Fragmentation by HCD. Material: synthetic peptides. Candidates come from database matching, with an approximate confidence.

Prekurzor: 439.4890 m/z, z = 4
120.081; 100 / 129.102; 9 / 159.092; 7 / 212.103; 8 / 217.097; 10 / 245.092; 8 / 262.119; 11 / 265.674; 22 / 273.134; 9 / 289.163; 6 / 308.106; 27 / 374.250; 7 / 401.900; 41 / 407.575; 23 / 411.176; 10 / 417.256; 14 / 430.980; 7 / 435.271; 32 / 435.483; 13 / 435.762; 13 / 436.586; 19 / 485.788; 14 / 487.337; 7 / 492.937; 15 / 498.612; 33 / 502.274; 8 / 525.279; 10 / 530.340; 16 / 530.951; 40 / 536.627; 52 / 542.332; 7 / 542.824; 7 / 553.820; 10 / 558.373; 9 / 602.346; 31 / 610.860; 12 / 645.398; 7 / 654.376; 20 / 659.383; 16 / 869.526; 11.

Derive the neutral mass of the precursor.
1753.927 Da = 4 × (m/z − 1.00728).

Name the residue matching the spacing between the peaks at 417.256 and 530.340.
Difference 113.084, in line with leucine or isoleucine (L/I) (residue mass 113.084).

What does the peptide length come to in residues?
14 residues long.

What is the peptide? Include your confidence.
FNWSHLTPLELKNR (99%)

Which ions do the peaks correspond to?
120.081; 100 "immonium F" / 129.102; 9 "n/a" / 159.092; 7 "immonium W" / 212.103; 8 "n/a" / 217.097; 10 "n/a" / 245.092; 8 "b(2)-NH3" / 262.119; 11 "b(2)" / 265.674; 22 "y(4) 2+" / 273.134; 9 "n/a" / 289.163; 6 "y(2)" / 308.106; 27 "n/a" / 374.250; 7 "n/a" / 401.900; 41 "n/a" / 407.575; 23 "y(10) 3+" / 411.176; 10 "int. WSH" / 417.256; 14 "y(3)" / 430.980; 7 "n/a" / 435.271; 32 "n/a" / 435.483; 13 "n/a" / 435.762; 13 "n/a" / 436.586; 19 "y(11) 3+" / 485.788; 14 "y(8) 2+" / 487.337; 7 "n/a" / 492.937; 15 "n/a" / 498.612; 33 "y(12) 3+" / 502.274; 8 "n/a" / 525.279; 10 "n/a" / 530.340; 16 "y(4)" / 530.951; 40 "n/a" / 536.627; 52 "y(13) 3+" / 542.332; 7 "y(9) 2+" / 542.824; 7 "n/a" / 553.820; 10 "n/a" / 558.373; 9 "n/a" / 602.346; 31 "y(10)-NH3 2+" / 610.860; 12 "y(10) 2+" / 645.398; 7 "n/a" / 654.376; 20 "y(11) 2+" / 659.383; 16 "y(5)" / 869.526; 11 "y(7)".

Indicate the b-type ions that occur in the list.
b2.

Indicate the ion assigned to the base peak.
That peak, m/z 120.081, is immonium F: the immonium ion of phenylalanine.